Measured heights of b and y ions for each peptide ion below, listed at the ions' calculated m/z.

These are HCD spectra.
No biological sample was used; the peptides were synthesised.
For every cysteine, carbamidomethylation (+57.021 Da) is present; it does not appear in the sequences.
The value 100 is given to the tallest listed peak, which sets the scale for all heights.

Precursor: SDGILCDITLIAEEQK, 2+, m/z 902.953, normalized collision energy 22
260.088 ... 25 (b3);
373.172 ... 58 (b4);
404.214 ... 17 (y3);
486.256 ... 42 (b5);
533.257 ... 33 (y4);
604.294 ... 100 (y5);
646.286 ... 17 (b6);
716.871 ... 25 (y12++);
717.378 ... 58 (y6);
761.313 ... 17 (b7);
830.462 ... 25 (y7);
874.398 ... 25 (b8);
931.509 ... 58 (y8);
975.445 ... 17 (b9);
1044.594 ... 17 (y9);
1088.529 ... 17 (b10);
1159.620 ... 42 (y10);
1201.613 ... 25 (b11);
1272.650 ... 8 (b12);
1319.651 ... 92 (y11);
1432.735 ... 58 (y12)

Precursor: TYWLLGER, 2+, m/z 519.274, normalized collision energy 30
175.119 ... 6 (y1);
265.118 ... 18 (b2);
361.183 ... 19 (y3);
387.219 ... 3 (y6++);
451.198 ... 11 (b3);
474.267 ... 37 (y4);
564.282 ... 3 (b4);
587.351 ... 44 (y5);
773.430 ... 100 (y6);
936.494 ... 3 (y7)

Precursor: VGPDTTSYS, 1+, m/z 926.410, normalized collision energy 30
157.097 ... 7 (b2);
254.150 ... 10 (b3);
269.113 ... 13 (y2);
356.145 ... 11 (y3);
369.177 ... 69 (b4);
470.225 ... 31 (b5);
558.241 ... 15 (y5);
571.272 ... 27 (b6);
658.304 ... 31 (b7);
770.320 ... 100 (y7);
821.368 ... 32 (b8);
827.342 ... 39 (y8)

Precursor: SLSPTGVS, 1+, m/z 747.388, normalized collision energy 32
201.123 ... 11 (b2);
288.155 ... 9 (b3);
363.187 ... 6 (y4);
460.240 ... 100 (y5);
486.256 ... 5 (b5);
543.277 ... 9 (b6);
547.272 ... 25 (y6);
642.346 ... 14 (b7)

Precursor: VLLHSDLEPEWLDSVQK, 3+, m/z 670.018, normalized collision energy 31
147.113 ... 10 (y1);
213.160 ... 6 (b2);
275.171 ... 19 (y2);
333.184 ... 1 (b6++);
374.240 ... 5 (y3);
438.235 ... 4 (y7++);
454.248 ... 1 (b8++);
461.272 ... 26 (y4);
463.303 ... 16 (b4);
502.774 ... 5 (b9++);
550.335 ... 7 (b5);
551.282 ... 57 (y9++);
567.295 ... 3 (b10++);
576.299 ... 63 (y5);
660.335 ... 1 (b11++);
665.362 ... 36 (b6);
689.383 ... 68 (y6);
778.446 ... 46 (b7);
875.462 ... 85 (y7);
907.488 ... 100 (b8);
1004.505 ... 22 (y8);
1101.557 ... 33 (y9);
1133.584 ... 29 (b10);
1319.663 ... 2 (b11)

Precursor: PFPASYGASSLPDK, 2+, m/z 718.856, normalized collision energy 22
147.113 ... 1 (y1);
245.128 ... 28 (b2);
342.181 ... 1 (b3);
359.193 ... 8 (y3);
413.218 ... 3 (b4);
500.250 ... 2 (b5);
596.796 ... 100 (y12++);
646.341 ... 1 (y6);
663.314 ... 1 (b6);
670.330 ... 12 (y13++);
717.378 ... 2 (y7);
774.399 ... 7 (y8);
937.463 ... 4 (y9);
1024.495 ... 9 (y10);
1078.520 ... 3 (b11);
1095.532 ... 4 (y11);
1192.584 ... 66 (y12);
1339.653 ... 1 (y13)

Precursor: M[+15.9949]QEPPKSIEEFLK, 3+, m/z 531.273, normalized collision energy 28
147.113 ... 12 (y1);
260.197 ... 3 (y2);
276.101 ... 15 (b2);
364.176 ... 3 (b6++);
405.144 ... 14 (b3);
407.265 ... 4 (y3);
433.237 ... 1 (y7++);
497.284 ... 3 (y8++);
502.197 ... 6 (b4);
536.308 ... 6 (y4);
545.811 ... 11 (y9++);
593.276 ... 3 (b10++);
594.337 ... 100 (y10++);
658.858 ... 12 (y11++);
665.350 ... 17 (y5);
722.888 ... 6 (y12++);
778.435 ... 7 (y6);
814.376 ... 1 (b7);
865.467 ... 18 (y7);
993.562 ... 1 (y8);
1090.614 ... 3 (y9)